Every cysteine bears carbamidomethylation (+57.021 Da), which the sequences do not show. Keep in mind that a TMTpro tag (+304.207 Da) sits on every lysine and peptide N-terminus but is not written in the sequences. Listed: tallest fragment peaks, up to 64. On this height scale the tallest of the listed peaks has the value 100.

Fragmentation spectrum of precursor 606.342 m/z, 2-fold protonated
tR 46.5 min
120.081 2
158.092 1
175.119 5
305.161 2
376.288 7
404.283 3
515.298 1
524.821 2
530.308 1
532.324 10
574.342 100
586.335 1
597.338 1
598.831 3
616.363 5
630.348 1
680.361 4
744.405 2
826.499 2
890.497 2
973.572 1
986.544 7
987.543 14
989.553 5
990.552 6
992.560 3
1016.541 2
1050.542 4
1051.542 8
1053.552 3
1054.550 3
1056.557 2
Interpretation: VM[+15.9949]EPLFR
How sure: confident
Mods: oxidation on M2 | Molecular formula: C49[13C]7H91N11[15N]2O14S | Explained intensity: 70% | Bonds covered: 4 of 6 | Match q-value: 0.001 | Protein match: Serine/threonine-protein phosphatase 2A 56 kDa regulatory subunit (Ppp2r5d, Q7TNL5) | Location: 392-398 | Species: Mus musculus | Residues whose order the peaks leave open: M2-E3, P4-L5
Peaks accounted for:
ion	m/z
imm F	120.081
y1-NH3	158.092
y1	175.119
y2-NH3	305.161
a1	376.288
b1	404.283
y4-NH3	515.298
y4	532.324
p-CH4SO++	574.342
p-H2O++	597.338
b3-CH4SO	616.363
b3	680.361
y6-CH4SO	744.405
b5-CH4SO	826.499
b5	890.497
b6-CH4SO	973.572

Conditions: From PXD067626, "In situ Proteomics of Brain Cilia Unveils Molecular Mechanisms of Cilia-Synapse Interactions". The sample was taken from Mus musculus. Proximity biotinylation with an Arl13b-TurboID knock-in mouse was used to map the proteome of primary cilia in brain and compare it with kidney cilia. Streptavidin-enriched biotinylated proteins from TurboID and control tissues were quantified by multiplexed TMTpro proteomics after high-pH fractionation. Peptides were produced with trypsin as the protease. Frag. method: HCD.